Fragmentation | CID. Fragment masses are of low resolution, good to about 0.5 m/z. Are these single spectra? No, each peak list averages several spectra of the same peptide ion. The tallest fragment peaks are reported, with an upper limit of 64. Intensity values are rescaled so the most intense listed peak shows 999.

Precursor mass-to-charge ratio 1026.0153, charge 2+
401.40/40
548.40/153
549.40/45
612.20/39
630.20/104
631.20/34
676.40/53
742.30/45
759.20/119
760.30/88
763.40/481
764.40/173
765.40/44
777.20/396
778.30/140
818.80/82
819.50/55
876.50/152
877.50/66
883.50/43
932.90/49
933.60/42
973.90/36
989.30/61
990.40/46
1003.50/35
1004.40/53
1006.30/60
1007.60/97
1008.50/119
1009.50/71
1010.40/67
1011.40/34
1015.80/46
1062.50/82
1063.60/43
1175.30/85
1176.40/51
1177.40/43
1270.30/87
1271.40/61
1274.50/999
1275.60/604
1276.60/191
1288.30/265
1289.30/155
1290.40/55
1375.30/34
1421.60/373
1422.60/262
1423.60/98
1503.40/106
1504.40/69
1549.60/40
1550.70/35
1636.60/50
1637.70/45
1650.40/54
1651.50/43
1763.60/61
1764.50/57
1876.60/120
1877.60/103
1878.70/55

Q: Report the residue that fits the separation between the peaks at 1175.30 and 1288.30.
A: Gap 113.00: leucine or isoleucine (L/I), residue mass 113.08.

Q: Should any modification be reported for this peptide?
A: Modifications to report: none.

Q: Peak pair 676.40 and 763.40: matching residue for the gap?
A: Gap: 87.00 | Match: serine (S) | Residue mass: 87.03

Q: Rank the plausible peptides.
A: ADVESQFPDWISQFLLR
Probability: 99%
Competing matches: -

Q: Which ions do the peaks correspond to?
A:
1274.50  y10+
1275.60  y10+ isotope
763.40  y6+
777.20  b7+
1421.60  y11+
1288.30  b11+
1422.60  y11+ isotope
764.40  y6+ isotope
1289.30  b11+ isotope
548.40  y4+
876.50  y7+
778.30  b7+ isotope
1876.60  b16+
759.20  b7-H2O+
1503.40  b13+
630.20  b6+
1877.60  b16+ isotope
1270.30  b11-H2O+
1175.30  b10+
1062.50  y8+
818.80  y13++
1504.40  b13+ isotope
877.50  y7+ isotope
989.30  b9+
1763.60  b15+
1764.50  b15+ isotope
676.40  y5+
1176.40  b10+ isotope
1636.60  y13+
932.90  y15++
549.40  y4+ isotope
1637.70  y13+ isotope
883.50  y14++
1063.60  y8+ isotope
1549.60  y12+
612.20  b6-H2O+
1550.70  y12+ isotope
631.20  b6+ isotope
1375.30  b12+

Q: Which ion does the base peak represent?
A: It is y10+ at m/z 1274.50: the last 10 residues (PDWISQFLLR), charge 1+.

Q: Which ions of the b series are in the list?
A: b6, b7, b9, b10, b11, b12, b13, b15 and b16.